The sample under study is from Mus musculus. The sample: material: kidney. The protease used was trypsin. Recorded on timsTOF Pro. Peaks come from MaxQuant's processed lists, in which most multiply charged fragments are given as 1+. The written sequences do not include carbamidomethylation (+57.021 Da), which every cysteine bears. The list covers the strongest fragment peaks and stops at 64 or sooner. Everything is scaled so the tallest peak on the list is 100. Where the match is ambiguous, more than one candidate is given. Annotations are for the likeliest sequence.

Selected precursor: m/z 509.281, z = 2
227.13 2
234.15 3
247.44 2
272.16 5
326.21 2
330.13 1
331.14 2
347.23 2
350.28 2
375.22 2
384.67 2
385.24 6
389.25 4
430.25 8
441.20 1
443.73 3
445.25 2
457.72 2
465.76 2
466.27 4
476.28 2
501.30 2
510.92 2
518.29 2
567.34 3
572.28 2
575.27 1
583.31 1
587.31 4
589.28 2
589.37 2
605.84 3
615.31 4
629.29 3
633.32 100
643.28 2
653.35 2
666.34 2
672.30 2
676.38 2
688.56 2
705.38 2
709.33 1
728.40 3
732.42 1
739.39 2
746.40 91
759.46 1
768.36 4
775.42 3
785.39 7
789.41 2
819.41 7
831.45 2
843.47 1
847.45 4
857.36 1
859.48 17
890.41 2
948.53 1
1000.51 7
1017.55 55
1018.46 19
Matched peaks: 272.16 b3, 385.24 b4, 389.25 y2, 430.25 y6++, 465.76 y7++, 518.29 y3, 615.31 y4-H2O, 633.32 y4, 728.40 y5-H2O, 746.40 y5, 859.48 y6, 1017.55 precursor
Candidate: SALLDEK[hydroxyisobutyryl]R, 90%
Mods: hydroxyisobutyrylation on K7; Molecular formula: C43H76N12O16; Backbone bonds with an ion: 6 of 7; Protein: Myosin-10 (Myh10, Q61879); Position in protein: 1725-1732; Taxon: Mus musculus; Neutral mass: 1016.547 Da; Residues whose order the peaks leave open: K7-R8